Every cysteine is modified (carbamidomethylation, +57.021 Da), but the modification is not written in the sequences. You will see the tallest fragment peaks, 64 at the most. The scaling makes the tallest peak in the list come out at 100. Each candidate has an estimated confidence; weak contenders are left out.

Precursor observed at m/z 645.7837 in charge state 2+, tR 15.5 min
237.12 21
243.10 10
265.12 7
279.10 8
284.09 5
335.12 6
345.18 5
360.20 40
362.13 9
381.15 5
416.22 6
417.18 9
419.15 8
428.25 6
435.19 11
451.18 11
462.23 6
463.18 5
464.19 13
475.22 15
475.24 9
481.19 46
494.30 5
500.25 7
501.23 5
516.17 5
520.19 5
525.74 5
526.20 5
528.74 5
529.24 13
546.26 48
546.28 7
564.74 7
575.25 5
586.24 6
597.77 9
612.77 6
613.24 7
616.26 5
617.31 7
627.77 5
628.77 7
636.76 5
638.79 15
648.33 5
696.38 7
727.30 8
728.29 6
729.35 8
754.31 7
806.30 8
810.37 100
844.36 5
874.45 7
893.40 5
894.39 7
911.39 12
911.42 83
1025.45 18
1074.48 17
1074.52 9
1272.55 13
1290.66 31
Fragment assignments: 265.12 = y5-NH3++ | 279.10 = int(DY) | 360.20 = y3 | 362.13 = b3-H2O | 463.18 = b4-H2O | 475.22 = y4 | 481.19 = b4 | 528.74 = y9-H2O++ | 546.26 = y5 | 727.30 = b6-H2O | 810.37 = y7 | 893.40 = y8-H2O | 894.39 = y8-NH3 | 911.42 = y8 | 1074.48 = y9
Leading candidate: TDYTYTADGQR
Probability: 0.99
Modifications: none; Chemical formula: C54H79N15O22; Matched intensity: 50%; Bond coverage: 6 of 10; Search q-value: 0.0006; From protein: SusC-like TonB-dependent receptor (Fjoh_0403, A5FMY7); Location: 863-873; Organism: Flavobacterium johnsoniae; Cleavage: one end was not made by the enzyme; Stretches of unproven order: T1-D2, Y5-T6, G9-R11

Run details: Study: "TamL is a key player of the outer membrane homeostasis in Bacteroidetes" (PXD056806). In terms of species, the sample is from Flavobacterium johnsoniae. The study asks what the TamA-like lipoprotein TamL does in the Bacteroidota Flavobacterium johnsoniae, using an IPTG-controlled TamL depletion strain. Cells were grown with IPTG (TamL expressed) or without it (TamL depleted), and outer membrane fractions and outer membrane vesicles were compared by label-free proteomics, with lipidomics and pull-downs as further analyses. Experimental condition: medium: CYE medium. Digestion of the proteins employed trypsin. Instrument = timsTOF Pro.